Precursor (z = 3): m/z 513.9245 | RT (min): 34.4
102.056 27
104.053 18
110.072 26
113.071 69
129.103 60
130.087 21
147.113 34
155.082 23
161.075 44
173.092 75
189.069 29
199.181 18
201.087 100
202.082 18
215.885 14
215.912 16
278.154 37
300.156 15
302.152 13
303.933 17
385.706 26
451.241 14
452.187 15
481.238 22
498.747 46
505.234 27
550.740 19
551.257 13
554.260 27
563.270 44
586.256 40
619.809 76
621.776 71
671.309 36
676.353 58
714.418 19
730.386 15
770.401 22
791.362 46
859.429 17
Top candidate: GMIIEHEGDRPASK
Match confidence: confident, 99%
Modified residues: none | Theoretical neutral mass: 1538.7511 Da | Explained intensity: 43% | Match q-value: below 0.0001 | Precursor neutral mass: 1538.752 Da | Stretches of unproven order: G1-M2, G8-S13
Labelled peaks:
102.056 27 imm. E
104.053 18 imm. M
110.072 26 imm. H
113.071 69 n/a
129.103 60 y1-H2O
130.087 21 y1-NH3
147.113 34 y1
155.082 23 n/a
161.075 44 a2
173.092 75 n/a
189.069 29 b2
199.181 18 n/a
201.087 100 n/a
202.082 18 n/a
215.885 14 n/a
215.912 16 n/a
278.154 37 n/a
300.156 15 n/a
302.152 13 b3
303.933 17 n/a
385.706 26 n/a
451.241 14 y12^3+
452.187 15 n/a
481.238 22 n/a
498.747 46 y9^2+
505.234 27 n/a
550.740 19 n/a
551.257 13 n/a
554.260 27 y10-H2O^2+
563.270 44 y10^2+
586.256 40 n/a
619.809 76 y11^2+
621.776 71 n/a
671.309 36 n/a
676.353 58 y12^2+
714.418 19 n/a
730.386 15 y7
770.401 22 n/a
791.362 46 n/a
859.429 17 y8

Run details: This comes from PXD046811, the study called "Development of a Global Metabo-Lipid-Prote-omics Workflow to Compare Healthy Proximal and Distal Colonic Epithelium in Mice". Sampled organism(s): Mus musculus. Sample details: genotype: wild type; health: healthy. The protease used was trypsin. Tandem mass spectra were obtained on Q Exactive HF-X by means of HCD fragmentation.